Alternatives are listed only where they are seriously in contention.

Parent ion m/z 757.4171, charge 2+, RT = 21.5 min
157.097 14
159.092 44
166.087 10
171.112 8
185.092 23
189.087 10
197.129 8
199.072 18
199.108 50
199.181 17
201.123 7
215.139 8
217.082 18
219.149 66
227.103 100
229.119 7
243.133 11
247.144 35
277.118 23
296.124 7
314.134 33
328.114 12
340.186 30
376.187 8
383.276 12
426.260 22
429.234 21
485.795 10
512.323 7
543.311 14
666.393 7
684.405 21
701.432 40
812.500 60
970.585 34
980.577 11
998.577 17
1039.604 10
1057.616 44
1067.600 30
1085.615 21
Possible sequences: {"IIREATKWSPELA": "fairly high, 90%"}
Chemical formula: C69H112N18O20
Intensity explained: 45%
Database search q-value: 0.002
Fragment annotation:
m/z 159.092: Imm-W
m/z 199.181: a2
m/z 296.124: internal-SPE-H2O
m/z 314.134: internal-SPE
m/z 340.186: internal-PEL
m/z 383.276: b3
m/z 429.234: y4
m/z 512.323: b4
m/z 543.311: b9++
m/z 666.393: b6-H2O
m/z 684.405: b6
m/z 812.500: b7
m/z 970.585: a8
m/z 980.577: b8-H2O
m/z 998.577: b8
m/z 1057.616: a9
m/z 1067.600: b9-H2O
m/z 1085.615: b9

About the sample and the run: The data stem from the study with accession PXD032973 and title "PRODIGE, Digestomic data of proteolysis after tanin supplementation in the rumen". Organism(s): Medicago x varia. Digestion protocol: none (no protease).